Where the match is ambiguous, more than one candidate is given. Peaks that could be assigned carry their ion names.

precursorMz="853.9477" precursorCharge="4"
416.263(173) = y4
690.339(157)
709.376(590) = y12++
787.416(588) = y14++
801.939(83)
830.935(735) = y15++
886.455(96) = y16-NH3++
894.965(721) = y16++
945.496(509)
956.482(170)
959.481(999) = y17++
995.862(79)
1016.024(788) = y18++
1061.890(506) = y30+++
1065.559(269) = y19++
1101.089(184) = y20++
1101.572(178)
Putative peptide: TQAQVDAAAKDIAVLEQSGVPYELLDRDGIAR
Posterior probability: 0.90
Formula: C147H242N42O51; Calculated monoisotopic mass: 3411.7634 Da; Mass error: -0.5 ppm; Cleavages seen: 10 of 31; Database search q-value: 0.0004; Order not shown by the fragments: T1-Q2, A3-I12, G19-V20, P21-D28, G29-R32

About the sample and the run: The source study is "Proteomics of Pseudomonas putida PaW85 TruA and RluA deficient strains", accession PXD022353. Source organism: Pseudomonas putida KT2440. Experimental condition: strain: PaW85 (KT2440 isogenic); material: whole cells; genotype: wild type; medium: M9 glucose + casamino acids; time: mid-log phase. The digestion used trypsin. The instrument used was LTQ Orbitrap XL.